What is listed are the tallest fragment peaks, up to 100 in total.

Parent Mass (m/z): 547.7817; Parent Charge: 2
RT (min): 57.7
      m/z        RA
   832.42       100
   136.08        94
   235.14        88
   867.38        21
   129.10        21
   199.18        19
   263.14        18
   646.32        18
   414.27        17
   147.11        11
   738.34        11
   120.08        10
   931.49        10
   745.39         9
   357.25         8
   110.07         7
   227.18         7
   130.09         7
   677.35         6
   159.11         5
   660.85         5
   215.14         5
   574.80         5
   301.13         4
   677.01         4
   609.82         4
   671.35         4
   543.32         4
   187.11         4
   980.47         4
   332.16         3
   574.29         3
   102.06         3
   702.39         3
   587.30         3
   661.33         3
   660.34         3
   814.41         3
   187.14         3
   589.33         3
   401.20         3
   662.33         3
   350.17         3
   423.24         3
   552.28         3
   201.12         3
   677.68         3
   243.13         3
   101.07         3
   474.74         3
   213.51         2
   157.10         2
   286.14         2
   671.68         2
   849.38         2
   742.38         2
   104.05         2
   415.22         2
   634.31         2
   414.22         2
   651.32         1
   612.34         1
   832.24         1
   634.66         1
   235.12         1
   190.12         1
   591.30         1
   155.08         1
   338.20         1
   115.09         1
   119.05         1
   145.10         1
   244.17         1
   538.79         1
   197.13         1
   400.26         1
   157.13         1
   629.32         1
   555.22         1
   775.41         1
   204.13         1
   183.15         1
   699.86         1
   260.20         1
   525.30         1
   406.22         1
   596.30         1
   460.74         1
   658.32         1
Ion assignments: 147.11 -> y1, 260.20 -> y2, 357.25 -> y3, 414.27 -> y4, 646.32 -> y6, 745.39 -> y7, 832.42 -> y8, 931.49 -> y9, 263.14 -> b2, 350.17 -> b3, 129.10 -> y1-H2O, 130.09 -> y1-NH3, 525.30 -> y5-H2O, 814.41 -> y8-H2O, 332.16 -> b3-H2O, 235.14 -> a2, 155.08 -> internal GP, 159.11 -> internal VS-CO, 187.11 -> internal VS, 102.06 -> immonium E, 136.08 -> immonium Y
Best hit: YVSVCEGPLK
Posterior probability: 0.99
Other possibilities: nothing close
Mods: none | Matched intensity: 66% | Bonds covered: 8 of 9 | Source protein: RAB7A-interacting MON1-CCZ1 complex subunit 1 (Rimoc1, Q8BR90) | Position in protein: 264-273 | Protein's organism: Mus musculus | Measured neutral mass: 1093.549 Da | Order taken from the database: C5-E6

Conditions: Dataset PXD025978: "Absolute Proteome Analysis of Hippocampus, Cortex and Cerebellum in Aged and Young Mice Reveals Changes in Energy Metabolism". Species: Mus musculus. Sample conditions: strain: C57BL/10J; extract: SDS lysate, MED FASP LysC and trypsin digest. The sample was digested using trypsin. Instrument: Q Exactive HF; fragmentation: HCD.